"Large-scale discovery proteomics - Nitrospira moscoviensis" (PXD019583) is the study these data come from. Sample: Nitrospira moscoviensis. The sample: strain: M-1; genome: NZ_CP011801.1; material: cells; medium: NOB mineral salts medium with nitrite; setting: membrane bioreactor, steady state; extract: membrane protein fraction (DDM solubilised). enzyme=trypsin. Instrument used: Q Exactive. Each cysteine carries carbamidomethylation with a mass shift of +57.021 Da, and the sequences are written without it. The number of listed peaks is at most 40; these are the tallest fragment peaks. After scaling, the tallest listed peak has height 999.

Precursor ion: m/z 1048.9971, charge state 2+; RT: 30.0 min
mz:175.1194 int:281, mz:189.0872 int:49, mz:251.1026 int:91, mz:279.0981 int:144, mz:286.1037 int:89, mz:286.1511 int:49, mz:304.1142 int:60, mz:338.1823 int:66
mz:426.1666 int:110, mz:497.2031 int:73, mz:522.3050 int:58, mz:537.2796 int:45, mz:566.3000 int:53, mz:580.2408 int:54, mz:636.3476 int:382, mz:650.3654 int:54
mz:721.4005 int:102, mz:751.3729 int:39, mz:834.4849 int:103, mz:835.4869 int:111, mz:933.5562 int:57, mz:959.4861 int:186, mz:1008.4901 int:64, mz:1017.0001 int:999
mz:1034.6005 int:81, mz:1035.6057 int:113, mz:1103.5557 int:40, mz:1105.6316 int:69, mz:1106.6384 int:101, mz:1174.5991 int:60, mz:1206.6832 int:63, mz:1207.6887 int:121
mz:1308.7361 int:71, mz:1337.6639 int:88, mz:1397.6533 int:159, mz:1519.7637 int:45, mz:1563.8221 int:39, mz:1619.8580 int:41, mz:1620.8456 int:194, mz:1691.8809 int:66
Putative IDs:
#1 DYFAM[+15.9949]VYANRVDVYAQR	very likely, 90%
PTMs: oxidation on M5
Molecular formula: C94H137N25O28S
Mass error: +0.5 ppm
Intensity explained: 56%
Bond coverage: 7 of 16
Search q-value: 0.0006
Observed mass: 2095.980 Da
Order taken from the database: D1-Y2, M5-V11, Y14-Q16
Fragment ions:
mz:175.1194 int:281 = y(1), mz:189.0872 int:49 = none, mz:251.1026 int:91 = a(2), mz:279.0981 int:144 = b(2), mz:286.1037 int:89 = none, mz:286.1511 int:49 = y(2)-NH3, mz:304.1142 int:60 = none, mz:338.1823 int:66 = none
mz:426.1666 int:110 = b(3), mz:497.2031 int:73 = b(4), mz:522.3050 int:58 = none, mz:537.2796 int:45 = y(4), mz:566.3000 int:53 = none, mz:580.2408 int:54 = b(5)-CH4SO, mz:636.3476 int:382 = y(5), mz:650.3654 int:54 = none
mz:721.4005 int:102 = none, mz:751.3729 int:39 = y(6), mz:834.4849 int:103 = none, mz:835.4869 int:111 = none, mz:933.5562 int:57 = none, mz:959.4861 int:186 = none, mz:1008.4901 int:64 = none, mz:1017.0001 int:999 = precursor-CH4SO++
mz:1034.6005 int:81 = none, mz:1035.6057 int:113 = none, mz:1103.5557 int:40 = y(9)-NH3, mz:1105.6316 int:69 = none, mz:1106.6384 int:101 = none, mz:1174.5991 int:60 = y(10)-NH3, mz:1206.6832 int:63 = none, mz:1207.6887 int:121 = none
mz:1308.7361 int:71 = none, mz:1337.6639 int:88 = y(11)-NH3, mz:1397.6533 int:159 = b(12)-CH4SO, mz:1519.7637 int:45 = none, mz:1563.8221 int:39 = none, mz:1619.8580 int:41 = none, mz:1620.8456 int:194 = none, mz:1691.8809 int:66 = none